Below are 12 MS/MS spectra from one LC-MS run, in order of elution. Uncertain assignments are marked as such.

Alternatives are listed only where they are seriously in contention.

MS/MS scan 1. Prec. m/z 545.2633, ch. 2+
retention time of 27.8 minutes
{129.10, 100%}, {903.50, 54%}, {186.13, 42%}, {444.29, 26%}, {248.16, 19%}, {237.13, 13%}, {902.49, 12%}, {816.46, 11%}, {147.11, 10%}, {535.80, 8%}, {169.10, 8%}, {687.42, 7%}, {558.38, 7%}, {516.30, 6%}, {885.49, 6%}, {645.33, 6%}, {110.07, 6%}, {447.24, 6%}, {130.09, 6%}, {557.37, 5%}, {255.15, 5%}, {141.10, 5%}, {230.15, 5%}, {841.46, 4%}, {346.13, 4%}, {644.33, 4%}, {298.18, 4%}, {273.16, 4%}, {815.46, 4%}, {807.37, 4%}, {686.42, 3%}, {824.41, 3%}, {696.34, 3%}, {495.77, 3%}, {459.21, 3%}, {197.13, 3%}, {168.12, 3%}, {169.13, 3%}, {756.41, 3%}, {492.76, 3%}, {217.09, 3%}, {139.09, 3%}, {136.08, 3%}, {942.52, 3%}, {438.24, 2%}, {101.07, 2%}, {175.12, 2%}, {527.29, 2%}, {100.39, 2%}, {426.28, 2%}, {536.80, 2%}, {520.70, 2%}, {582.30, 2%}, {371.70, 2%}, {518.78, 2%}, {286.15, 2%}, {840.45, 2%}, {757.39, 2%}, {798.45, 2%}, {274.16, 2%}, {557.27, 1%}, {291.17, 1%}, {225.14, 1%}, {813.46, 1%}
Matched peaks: immonium Q at 101.07 | y1-H2O at 129.10 | y1-NH3 at 130.09 | immonium Y at 136.08 | y1 at 147.11 | a2 at 237.13 | y3-H2O at 273.16 | y3 at 291.17 | y4 at 438.24 | y6 at 582.30 | y7 at 696.34 | y8-NH3 at 807.37 | y8 at 824.41
Top hit: TYQNSGFGSK at M+1
P(correct): 90%
Share of listed intensity explained: 32%; Source protein: Acetyltransferase, GNAT family (C122C_1151, A0ABM9UZW0); Location: 96-105; Species: Leuconostoc gasicomitatum; Observed mass: 1088.512 Da (M+1 peak); Order not fixed by the main ion series: T1-Y2, S5-G6, G8-S9

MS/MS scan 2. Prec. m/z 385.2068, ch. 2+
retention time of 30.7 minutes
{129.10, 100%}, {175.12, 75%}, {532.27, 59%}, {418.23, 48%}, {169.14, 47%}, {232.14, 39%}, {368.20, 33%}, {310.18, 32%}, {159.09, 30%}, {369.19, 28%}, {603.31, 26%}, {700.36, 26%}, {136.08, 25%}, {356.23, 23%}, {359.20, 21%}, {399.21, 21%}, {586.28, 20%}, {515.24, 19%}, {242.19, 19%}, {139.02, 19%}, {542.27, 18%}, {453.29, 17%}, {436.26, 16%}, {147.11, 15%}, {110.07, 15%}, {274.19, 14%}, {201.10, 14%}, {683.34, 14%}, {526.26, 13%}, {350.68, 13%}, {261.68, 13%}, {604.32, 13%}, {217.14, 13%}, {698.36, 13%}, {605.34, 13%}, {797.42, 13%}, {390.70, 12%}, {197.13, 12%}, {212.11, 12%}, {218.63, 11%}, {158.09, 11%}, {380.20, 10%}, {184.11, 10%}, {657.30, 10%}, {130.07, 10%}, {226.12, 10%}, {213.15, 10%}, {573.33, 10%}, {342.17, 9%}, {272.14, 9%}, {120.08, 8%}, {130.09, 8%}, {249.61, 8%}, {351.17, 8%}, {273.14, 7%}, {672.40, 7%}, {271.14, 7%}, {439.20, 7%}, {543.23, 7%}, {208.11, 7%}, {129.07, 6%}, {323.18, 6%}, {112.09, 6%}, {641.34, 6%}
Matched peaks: b2 at 129.07 | y1-H2O at 129.10 | y1-NH3 at 130.09 | immonium Y at 136.08 | y1 at 147.11 | y2 at 310.18 | y4 at 542.27 | y5 at 641.34 | y6 at 698.36
Top hit: AGVTMYK
P(correct): 90%
Mass error: +19.5 ppm; Share of listed intensity explained: 19%; Observed mass: 768.399 Da; Cleavage: one end was not made by the enzyme; Order not fixed by the main ion series: T4-M5

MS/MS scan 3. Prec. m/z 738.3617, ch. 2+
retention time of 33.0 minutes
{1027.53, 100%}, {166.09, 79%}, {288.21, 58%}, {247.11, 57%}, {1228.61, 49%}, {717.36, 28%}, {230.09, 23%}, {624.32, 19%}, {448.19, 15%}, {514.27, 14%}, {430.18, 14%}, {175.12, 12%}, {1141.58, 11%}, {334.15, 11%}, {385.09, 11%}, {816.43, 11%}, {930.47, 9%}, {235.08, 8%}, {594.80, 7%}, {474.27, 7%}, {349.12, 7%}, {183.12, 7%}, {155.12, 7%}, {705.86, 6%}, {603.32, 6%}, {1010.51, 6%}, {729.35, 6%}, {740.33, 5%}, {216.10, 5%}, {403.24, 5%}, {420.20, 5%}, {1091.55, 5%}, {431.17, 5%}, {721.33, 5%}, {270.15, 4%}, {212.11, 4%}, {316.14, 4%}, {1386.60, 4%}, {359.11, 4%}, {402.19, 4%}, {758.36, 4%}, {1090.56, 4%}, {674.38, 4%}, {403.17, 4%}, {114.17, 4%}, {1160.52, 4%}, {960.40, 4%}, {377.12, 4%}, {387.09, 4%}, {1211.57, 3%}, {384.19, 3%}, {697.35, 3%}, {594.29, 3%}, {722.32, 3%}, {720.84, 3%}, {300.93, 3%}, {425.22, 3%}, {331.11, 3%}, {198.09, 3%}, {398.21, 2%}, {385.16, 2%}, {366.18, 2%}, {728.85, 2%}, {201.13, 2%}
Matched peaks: y1 at 175.12 | b2-CH4SO at 183.12 | int. NP at 212.11 | int. M(+15.99)S at 235.08 | b2 at 247.11 | b3-CH4SO at 270.15 | y2 at 288.21 | b3-H2O at 316.14 | int. M(+15.99)SN-H2O at 331.11 | b3 at 334.15 | int. M(+15.99)SN at 349.12 | b4-CH4SO at 384.19 | y3 at 403.24 | a4 at 420.20 | int. NPNV at 425.22 | b4-H2O at 430.18 | b4 at 448.19 | y4 at 474.27 | y9²⁺ at 514.27 | y5 at 603.32 | prec-CH4SO²⁺ at 705.86 | y6 at 717.36 | prec-H2O²⁺ at 728.85 | prec-NH3²⁺ at 729.35 | b7 at 758.36 | y7 at 816.43 | y8 at 930.47 | y9-NH3 at 1010.51 | y9 at 1027.53 | y10 at 1141.58 | y11-NH3 at 1211.57 | y11 at 1228.61
Top hit: VM(+15.99)SNPNVNEADIR at M+1
P(correct): 99%
Share of listed intensity explained: 67%; Source protein: Ribonuclease J (rnj, A0A9Q3SU87); Location: 520-532; Species: Leuconostoc gasicomitatum; Observed mass: 1474.709 Da (M+1 peak); Order not fixed by the main ion series: V1-M2

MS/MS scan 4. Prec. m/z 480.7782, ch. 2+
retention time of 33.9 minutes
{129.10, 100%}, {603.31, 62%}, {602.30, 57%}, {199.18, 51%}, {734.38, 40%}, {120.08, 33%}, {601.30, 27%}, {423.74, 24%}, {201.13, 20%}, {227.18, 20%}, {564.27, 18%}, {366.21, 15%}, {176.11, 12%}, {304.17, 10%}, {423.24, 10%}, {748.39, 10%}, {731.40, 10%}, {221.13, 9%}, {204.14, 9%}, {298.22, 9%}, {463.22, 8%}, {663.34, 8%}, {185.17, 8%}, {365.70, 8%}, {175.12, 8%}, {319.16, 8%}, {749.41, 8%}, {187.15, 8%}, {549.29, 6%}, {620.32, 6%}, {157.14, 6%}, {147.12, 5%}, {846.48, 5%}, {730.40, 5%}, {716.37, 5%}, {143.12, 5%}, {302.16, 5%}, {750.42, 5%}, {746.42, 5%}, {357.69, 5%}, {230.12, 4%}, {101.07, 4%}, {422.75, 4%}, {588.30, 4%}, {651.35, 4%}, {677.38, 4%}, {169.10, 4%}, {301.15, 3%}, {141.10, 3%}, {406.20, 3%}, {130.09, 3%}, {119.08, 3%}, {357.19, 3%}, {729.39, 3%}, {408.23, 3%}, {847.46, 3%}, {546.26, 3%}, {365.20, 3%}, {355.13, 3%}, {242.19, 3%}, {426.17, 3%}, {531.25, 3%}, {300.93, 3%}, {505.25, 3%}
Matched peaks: y1-H2O at 129.10 | y1-NH3 at 130.09 | y1 at 147.12 | a2 at 199.18 | y2 at 204.14 | b2 at 227.18 | b3 at 298.22 | y3-H2O at 301.15 | y3 at 319.16 | y4 at 406.20 | y5 at 463.22 | y6-H2O at 546.26 | y6 at 564.27 | y7 at 663.34 | y8-H2O at 716.37 | y8 at 734.38 | y9 at 847.46
Top hit: LIAVTGSN(+0.98)GK
P(correct): 98%
Mass error: +13.6 ppm; Share of listed intensity explained: 40%; Observed mass: 959.542 Da; Order not fixed by the main ion series: none

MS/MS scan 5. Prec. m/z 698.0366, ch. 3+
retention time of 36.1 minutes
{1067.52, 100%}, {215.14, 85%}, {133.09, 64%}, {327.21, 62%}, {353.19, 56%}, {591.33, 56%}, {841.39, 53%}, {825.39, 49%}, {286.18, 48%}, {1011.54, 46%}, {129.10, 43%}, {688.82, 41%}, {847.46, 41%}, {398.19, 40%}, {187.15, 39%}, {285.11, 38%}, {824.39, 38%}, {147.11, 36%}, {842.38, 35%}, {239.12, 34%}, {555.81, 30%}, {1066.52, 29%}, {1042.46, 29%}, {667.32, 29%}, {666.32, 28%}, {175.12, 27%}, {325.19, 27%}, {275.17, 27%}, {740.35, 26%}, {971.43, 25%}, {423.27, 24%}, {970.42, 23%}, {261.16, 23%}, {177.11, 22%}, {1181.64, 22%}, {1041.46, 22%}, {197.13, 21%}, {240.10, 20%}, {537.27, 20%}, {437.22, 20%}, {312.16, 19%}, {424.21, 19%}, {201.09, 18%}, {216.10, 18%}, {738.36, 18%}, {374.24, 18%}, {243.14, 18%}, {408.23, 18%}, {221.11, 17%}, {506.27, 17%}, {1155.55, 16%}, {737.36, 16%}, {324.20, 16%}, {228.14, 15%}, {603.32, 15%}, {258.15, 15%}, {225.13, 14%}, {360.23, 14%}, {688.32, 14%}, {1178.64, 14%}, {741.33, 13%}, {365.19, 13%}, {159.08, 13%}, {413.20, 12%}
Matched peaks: y1-H2O at 129.10 | y1 at 147.11 | b2-CH4SO at 221.11 | y2 at 261.16 | b2 at 285.11 | b3 at 398.19 | y16²⁺ at 847.46
Top hit: M(+15.99)HIPTVIHEQNSVAGVTNK at M+1
P(correct): 50%
Observed mass: 2091.088 Da (M+1 peak)

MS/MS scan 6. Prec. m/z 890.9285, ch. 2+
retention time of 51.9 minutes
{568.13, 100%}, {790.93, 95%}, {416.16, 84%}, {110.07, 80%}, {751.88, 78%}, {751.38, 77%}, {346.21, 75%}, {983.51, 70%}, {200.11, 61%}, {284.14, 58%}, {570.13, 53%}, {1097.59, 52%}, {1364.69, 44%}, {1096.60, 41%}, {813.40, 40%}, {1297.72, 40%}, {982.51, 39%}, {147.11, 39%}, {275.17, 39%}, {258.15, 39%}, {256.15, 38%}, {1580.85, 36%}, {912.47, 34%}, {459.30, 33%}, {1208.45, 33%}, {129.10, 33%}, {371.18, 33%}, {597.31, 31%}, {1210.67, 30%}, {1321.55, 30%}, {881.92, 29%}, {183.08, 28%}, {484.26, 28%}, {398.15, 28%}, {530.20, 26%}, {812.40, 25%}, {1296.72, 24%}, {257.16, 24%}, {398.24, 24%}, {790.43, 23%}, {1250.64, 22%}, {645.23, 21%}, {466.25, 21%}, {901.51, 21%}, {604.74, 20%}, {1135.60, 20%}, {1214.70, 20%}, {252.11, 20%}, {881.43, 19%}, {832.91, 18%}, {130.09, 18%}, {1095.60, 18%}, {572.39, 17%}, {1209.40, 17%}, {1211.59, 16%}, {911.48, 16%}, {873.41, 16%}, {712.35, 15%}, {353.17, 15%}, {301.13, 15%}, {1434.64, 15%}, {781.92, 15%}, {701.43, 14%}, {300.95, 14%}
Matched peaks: immonium H at 110.07 | y1-H2O at 129.10 | y1-NH3 at 130.09 | y1 at 147.11 | y2-NH3 at 258.15 | y2 at 275.17 | y3 at 346.21 | b3-H2O at 398.15 | b3 at 416.16 | y4 at 459.30 | b4 at 530.20 | y5 at 572.39 | b10²⁺ at 604.74 | b5 at 645.23 | y6 at 701.43 | y13²⁺ at 751.38 | y13²⁺+i at 751.88 | y14²⁺ at 832.91 | prec-H2O²⁺ at 881.43 | prec-NH3²⁺ at 881.92 | y8 at 901.51 | y10 at 1135.60 | b10 at 1208.45 | y11 at 1250.64 | b11 at 1321.55 | y12 at 1364.69 | b12 at 1434.64
Top hit: DYHNDSFAEELLAQK at M+1
P(correct): 99%
Share of listed intensity explained: 44%; Source protein: Competence protein ComE (KII88_02805, A0AB35FYP2); Location: 120-134; Species: Leuconostoc gelidum; Observed mass: 1779.842 Da (M+1 peak); Order not fixed by the main ion series: S6-F7, A8-E9

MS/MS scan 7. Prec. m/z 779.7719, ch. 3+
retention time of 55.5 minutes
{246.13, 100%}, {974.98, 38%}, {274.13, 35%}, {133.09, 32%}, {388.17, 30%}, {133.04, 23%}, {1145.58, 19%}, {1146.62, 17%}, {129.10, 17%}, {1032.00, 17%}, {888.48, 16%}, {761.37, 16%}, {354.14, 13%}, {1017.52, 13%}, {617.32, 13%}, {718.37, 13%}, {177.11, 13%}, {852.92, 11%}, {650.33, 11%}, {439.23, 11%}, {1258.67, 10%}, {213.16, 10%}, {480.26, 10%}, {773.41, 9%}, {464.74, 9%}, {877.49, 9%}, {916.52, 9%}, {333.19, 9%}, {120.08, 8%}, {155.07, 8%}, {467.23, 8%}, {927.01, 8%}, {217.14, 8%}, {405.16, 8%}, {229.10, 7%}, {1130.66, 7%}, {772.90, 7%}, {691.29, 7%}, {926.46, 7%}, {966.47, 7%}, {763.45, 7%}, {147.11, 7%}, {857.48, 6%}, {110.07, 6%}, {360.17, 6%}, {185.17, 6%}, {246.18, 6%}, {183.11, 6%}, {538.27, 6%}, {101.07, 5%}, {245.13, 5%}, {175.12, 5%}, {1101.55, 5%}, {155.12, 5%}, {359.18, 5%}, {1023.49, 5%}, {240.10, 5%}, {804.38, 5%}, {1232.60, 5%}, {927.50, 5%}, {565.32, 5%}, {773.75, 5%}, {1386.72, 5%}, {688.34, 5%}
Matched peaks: a1 at 101.07 | immonium H at 110.07 | immonium F at 120.08 | y1-H2O at 129.10 | y1 at 147.11 | b2-NH3 at 240.10 | y2 at 246.18 | b3-NH3 at 354.14 | b8-H2O²⁺ at 464.74 | b4-NH3 at 467.23 | b9-H2O²⁺ at 538.27 | b5-H2O at 565.32 | prec-NH3³⁺ at 773.75 | y15²⁺ at 877.49 | y8 at 916.52 | y10 at 1130.66
Top hit: QQNIVPEHFLTITNNDIIVK at M+1
P(correct): 90%
Share of listed intensity explained: 17%; Observed mass: 2336.294 Da (M+1 peak); Order not fixed by the main ion series: Q1-V5, P6-L10, T11-I12, T13-I18

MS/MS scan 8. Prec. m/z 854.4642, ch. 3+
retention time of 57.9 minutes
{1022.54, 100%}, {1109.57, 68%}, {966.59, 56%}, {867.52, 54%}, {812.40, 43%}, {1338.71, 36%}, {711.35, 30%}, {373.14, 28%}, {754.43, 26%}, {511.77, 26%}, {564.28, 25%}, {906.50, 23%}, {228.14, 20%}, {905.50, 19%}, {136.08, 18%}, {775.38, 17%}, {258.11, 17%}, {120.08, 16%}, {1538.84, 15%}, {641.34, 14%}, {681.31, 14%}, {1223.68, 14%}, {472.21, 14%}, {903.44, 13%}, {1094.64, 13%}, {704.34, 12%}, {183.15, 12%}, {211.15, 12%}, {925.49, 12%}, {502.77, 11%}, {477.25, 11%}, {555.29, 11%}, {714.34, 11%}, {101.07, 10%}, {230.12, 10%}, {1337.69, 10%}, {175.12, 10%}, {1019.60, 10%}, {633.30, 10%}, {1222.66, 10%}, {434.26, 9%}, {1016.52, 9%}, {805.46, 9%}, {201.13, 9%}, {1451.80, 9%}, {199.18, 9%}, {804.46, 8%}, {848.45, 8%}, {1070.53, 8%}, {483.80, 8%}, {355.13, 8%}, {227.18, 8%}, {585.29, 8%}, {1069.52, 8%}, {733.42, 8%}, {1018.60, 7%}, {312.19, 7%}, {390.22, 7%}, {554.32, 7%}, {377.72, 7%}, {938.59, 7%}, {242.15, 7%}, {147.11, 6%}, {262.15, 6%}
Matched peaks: immonium Q at 101.07 | immonium F at 120.08 | y1 at 175.12 | int. PL-CO at 183.15 | int. LL-CO at 199.18 | int. IS at 201.13 | int. PL at 211.15 | int. LL at 227.18 | int. VQ at 228.14 | int. QE-CO at 230.12 | int. LQ at 242.15 | int. QE at 258.11 | y2 at 262.15 | int. PLT at 312.19 | int. QED-H2O at 355.13 | int. QED at 373.14 | b6²⁺ at 377.72 | y3 at 390.22 | b7²⁺ at 434.26 | int. VQED at 472.21 | y4 at 477.25 | b8²⁺ at 483.80 | y9-H2O²⁺ at 502.77 | y9²⁺ at 511.77 | y10²⁺ at 555.29 | y5 at 564.28 | b5 at 641.34 | y6 at 711.35 | b6 at 754.43 | y7 at 812.40 | prec-NH3³⁺ at 848.45 | b7 at 867.52 | y8 at 925.49 | a8 at 938.59 | b8 at 966.59 | y9 at 1022.54 | b9 at 1094.64 | y10 at 1109.57 | y11 at 1222.66 | y12 at 1337.69 | b11 at 1338.71 | b12 at 1451.80 | b13 at 1538.84
Top hit: DRLQQLLVQEDISPLTFSSQSR at M+1
P(correct): 99%
Share of listed intensity explained: 78%; Source protein: Na+/H+ antiporter (C122C_0516, A0A9Q3SZR2); Location: 511-532; Species: Leuconostoc gasicomitatum; Observed mass: 2560.371 Da (M+1 peak); Order not fixed by the main ion series: D1-Q5

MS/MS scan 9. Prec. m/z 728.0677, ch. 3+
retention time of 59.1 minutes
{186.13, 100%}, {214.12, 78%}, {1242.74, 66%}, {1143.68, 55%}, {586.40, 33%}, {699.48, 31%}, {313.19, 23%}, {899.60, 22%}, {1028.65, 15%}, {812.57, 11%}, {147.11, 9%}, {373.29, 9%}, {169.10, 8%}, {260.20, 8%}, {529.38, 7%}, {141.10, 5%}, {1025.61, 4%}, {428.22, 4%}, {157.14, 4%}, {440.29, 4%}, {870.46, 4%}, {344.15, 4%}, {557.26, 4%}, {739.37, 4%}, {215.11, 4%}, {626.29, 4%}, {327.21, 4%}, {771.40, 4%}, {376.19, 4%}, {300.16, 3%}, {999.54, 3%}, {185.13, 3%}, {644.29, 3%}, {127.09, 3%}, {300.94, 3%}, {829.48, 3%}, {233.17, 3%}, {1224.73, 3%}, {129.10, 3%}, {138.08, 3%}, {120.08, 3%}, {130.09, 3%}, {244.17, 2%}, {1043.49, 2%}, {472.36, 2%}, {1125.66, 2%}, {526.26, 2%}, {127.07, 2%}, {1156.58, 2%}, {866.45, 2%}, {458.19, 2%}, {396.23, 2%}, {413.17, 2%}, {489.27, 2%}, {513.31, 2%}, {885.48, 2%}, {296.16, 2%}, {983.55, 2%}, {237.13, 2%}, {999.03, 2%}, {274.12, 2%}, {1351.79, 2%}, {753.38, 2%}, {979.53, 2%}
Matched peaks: y1-H2O at 129.10 | y1-NH3 at 130.09 | y1 at 147.11 | a2 at 157.14 | b2 at 185.13 | b3 at 300.16 | y3 at 376.19 | y4 at 489.27 | y9²⁺ at 513.31 | y7 at 829.48 | y18²⁺ at 999.03 | y18²⁺+i at 999.54 | y9 at 1025.61 | b10 at 1043.49 | b11 at 1156.58
Top hit: LADIGSDHAYLPVNLLLNDK at M+1
P(correct): 90%
Share of listed intensity explained: 8%; Observed mass: 2181.181 Da (M+1 peak); Order not fixed by the main ion series: L1-A2, I4-Y10, P12-V13, N14-L16, N18-D19

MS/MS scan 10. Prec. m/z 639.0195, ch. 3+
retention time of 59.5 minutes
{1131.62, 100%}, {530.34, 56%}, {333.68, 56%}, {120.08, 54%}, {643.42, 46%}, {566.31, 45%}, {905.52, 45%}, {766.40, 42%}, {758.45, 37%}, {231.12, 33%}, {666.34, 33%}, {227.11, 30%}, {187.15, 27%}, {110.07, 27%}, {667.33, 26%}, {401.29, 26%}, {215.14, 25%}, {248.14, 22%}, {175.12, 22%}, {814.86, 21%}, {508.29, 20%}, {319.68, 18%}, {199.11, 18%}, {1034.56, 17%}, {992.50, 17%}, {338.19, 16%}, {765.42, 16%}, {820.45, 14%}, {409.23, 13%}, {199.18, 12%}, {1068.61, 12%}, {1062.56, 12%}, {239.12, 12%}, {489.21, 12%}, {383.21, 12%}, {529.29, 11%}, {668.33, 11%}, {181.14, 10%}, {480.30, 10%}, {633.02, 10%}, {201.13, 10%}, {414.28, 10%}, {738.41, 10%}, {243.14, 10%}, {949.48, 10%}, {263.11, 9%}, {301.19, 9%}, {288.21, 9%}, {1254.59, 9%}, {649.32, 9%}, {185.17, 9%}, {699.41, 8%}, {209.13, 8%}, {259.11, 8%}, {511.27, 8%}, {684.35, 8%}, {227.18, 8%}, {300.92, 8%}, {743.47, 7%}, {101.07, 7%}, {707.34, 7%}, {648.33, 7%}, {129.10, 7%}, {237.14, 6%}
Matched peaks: a1 at 101.07 | immonium H at 110.07 | immonium F at 120.08 | y1 at 175.12 | int. LT-CO at 187.15 | int. PE-CO at 199.11 | int. LI-CO at 199.18 | int. LT at 215.14 | int. PE at 227.11 | int. LI at 227.18 | int. HV at 237.14 | int. TH at 239.12 | int. IE at 243.14 | a2 at 248.14 | b2-NH3 at 259.11 | int. FD at 263.11 | y2 at 288.21 | b6-H2O²⁺ at 333.68 | int. THV at 338.19 | b7-H2O²⁺ at 383.21 | y3 at 401.29 | int. GLTH at 409.23 | int. PEFD at 489.21 | b5-H2O at 529.29 | y4 at 530.34 | y9²⁺ at 566.31 | y5 at 643.42 | b6-H2O at 666.34 | b6-NH3 at 667.33 | b6 at 684.35 | y6 at 758.45 | b7-H2O at 765.42 | b7-NH3 at 766.40 | y7 at 905.52 | b9-NH3 at 992.50 | y8 at 1034.56 | y9 at 1131.62 | b11-NH3 at 1254.59
Top hit: QFGLTHVPEFDIELIR at M+1
P(correct): 99%
Share of listed intensity explained: 76%; Observed mass: 1914.037 Da (M+1 peak); Order not fixed by the main ion series: Q1-H6

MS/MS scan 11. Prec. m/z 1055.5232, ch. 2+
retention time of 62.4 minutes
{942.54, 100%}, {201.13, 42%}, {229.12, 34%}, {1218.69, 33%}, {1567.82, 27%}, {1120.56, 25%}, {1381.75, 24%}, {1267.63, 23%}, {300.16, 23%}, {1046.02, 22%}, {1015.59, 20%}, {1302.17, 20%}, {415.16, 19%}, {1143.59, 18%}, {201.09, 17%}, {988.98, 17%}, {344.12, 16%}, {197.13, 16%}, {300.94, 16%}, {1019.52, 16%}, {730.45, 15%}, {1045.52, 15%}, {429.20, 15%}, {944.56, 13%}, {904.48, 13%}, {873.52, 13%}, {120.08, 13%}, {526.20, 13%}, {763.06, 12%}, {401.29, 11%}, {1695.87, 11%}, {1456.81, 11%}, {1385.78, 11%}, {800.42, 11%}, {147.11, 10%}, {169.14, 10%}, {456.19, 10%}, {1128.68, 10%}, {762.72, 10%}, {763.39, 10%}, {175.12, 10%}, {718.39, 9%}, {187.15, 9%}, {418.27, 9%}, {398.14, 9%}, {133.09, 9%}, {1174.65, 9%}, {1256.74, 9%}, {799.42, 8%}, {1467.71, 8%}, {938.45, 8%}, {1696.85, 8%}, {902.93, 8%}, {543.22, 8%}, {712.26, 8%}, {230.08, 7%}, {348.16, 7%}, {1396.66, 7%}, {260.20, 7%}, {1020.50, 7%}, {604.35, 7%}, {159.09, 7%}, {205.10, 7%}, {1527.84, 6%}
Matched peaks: y1 at 175.12 | b2 at 230.08 | b3 at 344.12 | b4-NH3 at 398.14 | y3 at 401.29 | b4 at 415.16 | b5-NH3 at 526.20 | b5 at 543.22 | b7-NH3 at 712.26 | y6 at 730.45 | y8 at 942.54 | y10 at 1218.69 | y11 at 1381.75 | y13 at 1567.82 | y14 at 1695.87
Top hit: NN(+0.98)NAQGEYYLPDTLDILR
P(correct): 85%
Lower-ranked matches: N(+0.98)NNAQGEYYLPDTLDILR - 10%
The doubt is over which residue is modified.
Mass error: +14.4 ppm; Share of listed intensity explained: 32%; Observed mass: 2109.032 Da; Order not fixed by the main ion series: N1-N2, G6-E7, Y9-L10, P11-D12, T13-D15

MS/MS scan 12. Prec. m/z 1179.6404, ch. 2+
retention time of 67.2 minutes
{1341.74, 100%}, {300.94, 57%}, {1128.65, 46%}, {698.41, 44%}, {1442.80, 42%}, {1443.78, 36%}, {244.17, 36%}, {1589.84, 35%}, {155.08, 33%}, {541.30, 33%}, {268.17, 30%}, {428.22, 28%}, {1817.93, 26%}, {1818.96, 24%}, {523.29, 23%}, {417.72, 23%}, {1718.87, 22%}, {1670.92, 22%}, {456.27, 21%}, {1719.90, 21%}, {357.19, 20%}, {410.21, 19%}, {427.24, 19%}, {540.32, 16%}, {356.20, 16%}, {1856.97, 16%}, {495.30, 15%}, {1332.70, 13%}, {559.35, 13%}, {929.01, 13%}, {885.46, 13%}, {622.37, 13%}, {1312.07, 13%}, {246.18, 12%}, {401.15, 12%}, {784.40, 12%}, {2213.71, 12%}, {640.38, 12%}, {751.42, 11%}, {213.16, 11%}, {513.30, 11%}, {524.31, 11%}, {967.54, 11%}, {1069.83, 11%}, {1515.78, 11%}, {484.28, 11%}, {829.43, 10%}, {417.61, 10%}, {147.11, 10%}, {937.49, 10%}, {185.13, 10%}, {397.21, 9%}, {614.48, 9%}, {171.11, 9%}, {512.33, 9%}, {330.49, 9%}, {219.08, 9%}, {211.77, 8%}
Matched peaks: y1 at 147.11 | b2 at 171.11 | y2 at 246.18 | b4 at 357.19 | b5-H2O at 410.21 | b5 at 428.22 | b6-H2O at 523.29 | b6 at 541.30 | y5 at 559.35 | b7-H2O at 622.37 | b7 at 640.38 | b8-H2O at 751.42 | y13 at 1341.74 | y14 at 1442.80 | y15 at 1589.84 | y16 at 1718.87 | y17 at 1817.93
Top hit: AVAN(+0.98)AIVEFTPADVESALALEVK
P(correct): 55%
Observed mass: 2357.266 Da

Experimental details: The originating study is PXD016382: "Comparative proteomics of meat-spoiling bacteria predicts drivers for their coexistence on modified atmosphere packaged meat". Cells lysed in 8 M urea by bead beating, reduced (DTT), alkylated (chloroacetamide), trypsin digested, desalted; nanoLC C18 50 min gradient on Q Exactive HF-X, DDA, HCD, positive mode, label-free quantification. Recorded for this sample: material: bacterial cells; medium: meat simulation medium; time: exponential growth phase. The proteins were cleaved with trypsin. Spectra from Q Exactive HF-X, fragmentation method HCD.